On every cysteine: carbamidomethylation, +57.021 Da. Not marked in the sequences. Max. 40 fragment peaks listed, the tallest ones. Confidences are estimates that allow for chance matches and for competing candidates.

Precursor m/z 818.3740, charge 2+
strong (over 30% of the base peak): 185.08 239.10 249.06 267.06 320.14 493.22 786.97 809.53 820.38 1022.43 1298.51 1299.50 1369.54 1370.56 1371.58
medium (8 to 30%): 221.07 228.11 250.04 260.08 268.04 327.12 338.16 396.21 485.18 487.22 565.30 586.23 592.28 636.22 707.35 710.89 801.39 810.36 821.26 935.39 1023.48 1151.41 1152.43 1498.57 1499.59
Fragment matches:
185.08 → y1
565.30 → y4
636.22 → y5
707.35 → y6
820.38 → y7
935.39 → y8
1022.43 → y9
1151.41 → y10
1298.51 → y11
1369.54 → y12
1498.57 → y13
267.06 → b2
338.16 → b3
485.18 → b4
249.06 → b2-H2O
320.14 → b3-H2O
239.10 → a2
586.23 → a5
809.53 → p-H2O++
821.26 → y7 iso1
1023.48 → y9 iso1
1299.50 → y11 iso1
1370.56 → y12 iso1
1499.59 → y13 iso1
Top candidate: HEAFESDLAAHQDR[+10.0083] - high
Calculated mass: 1634.7313 Da
Precursor error: +1.3 ppm
Neutral mass: 1634.733 Da

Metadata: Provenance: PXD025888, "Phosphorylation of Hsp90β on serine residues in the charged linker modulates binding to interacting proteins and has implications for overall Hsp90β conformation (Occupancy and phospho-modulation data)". Sample: Homo sapiens. Spectra were acquired on Orbitrap Fusion. Low-resolution MS/MS; allow 0.5 m/z on fragment masses.